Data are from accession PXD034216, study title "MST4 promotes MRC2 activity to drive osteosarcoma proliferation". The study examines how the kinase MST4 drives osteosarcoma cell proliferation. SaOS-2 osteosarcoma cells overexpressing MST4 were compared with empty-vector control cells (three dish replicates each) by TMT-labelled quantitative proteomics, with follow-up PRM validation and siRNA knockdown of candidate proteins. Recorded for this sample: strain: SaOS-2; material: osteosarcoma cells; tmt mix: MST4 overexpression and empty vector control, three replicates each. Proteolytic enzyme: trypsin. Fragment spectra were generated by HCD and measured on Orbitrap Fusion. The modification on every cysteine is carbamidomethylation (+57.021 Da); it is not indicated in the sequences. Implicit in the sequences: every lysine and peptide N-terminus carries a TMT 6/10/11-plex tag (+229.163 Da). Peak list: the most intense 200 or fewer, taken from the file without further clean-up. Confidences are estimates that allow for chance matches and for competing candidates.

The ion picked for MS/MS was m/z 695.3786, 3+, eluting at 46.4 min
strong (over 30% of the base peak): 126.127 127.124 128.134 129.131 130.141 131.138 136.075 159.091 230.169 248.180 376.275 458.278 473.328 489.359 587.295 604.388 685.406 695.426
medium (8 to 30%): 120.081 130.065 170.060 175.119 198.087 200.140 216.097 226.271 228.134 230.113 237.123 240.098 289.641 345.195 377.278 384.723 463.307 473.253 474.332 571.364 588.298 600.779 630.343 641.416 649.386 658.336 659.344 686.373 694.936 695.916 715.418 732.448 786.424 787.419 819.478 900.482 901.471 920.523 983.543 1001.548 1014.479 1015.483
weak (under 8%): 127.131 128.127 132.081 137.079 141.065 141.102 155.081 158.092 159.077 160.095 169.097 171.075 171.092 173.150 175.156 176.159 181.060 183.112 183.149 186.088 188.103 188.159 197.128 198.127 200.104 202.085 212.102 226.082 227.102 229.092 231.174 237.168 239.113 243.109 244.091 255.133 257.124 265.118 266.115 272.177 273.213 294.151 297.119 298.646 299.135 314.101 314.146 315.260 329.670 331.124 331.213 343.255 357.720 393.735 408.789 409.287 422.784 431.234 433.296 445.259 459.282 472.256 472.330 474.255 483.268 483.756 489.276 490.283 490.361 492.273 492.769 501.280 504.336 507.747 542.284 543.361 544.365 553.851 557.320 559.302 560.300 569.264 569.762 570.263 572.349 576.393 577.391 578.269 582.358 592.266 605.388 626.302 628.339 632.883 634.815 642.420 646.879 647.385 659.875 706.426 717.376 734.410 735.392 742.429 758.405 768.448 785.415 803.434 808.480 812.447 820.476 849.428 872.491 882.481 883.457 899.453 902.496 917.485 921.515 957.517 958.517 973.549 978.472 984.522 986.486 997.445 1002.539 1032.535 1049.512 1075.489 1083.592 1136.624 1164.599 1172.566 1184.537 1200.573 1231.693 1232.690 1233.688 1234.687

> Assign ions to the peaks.
y1 (376.28), y2 (489.36), y3 (604.39), y4 (732.45), y5 (819.48), y6 (920.52), y7 (1083.59), b1 (343.26), b2 (458.28), b3 (571.36), b4 (685.41), b6 (900.48), b7 (1001.55), b8 (1164.60), y2-17 (472.33), y4-17 (715.42), y4-18^2 (357.72), y6-18 (902.50), b5-18 (768.45), b6-18 (882.48), b6-17 (883.46), b7-18 (983.54), b7-17 (984.52), a1 (315.26), a3 (543.36), a7 (973.55), int. SQD (331.12), imm. Y (136.08), whole tag (230.17), reporter (126.13), reporter (127.12), reporter (127.13), reporter (128.13), reporter (128.13), reporter (129.13), reporter (130.14), reporter (131.14), imm. Y iso1 (137.08), whole tag iso1 (231.17), y1 iso1 (377.28), b2 iso1 (459.28), y2 iso1 (490.36), a3 iso1 (544.37), y3 iso1 (605.39), y5 iso1 (820.48)

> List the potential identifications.
LDINTNTYTSQDLK, probability 99%

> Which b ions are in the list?
b1, b2, b3, b4, b6, b7 and b8.

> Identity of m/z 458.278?
Identity of m/z 458.278: b2 - the first 2 residues (LD), charge 1+.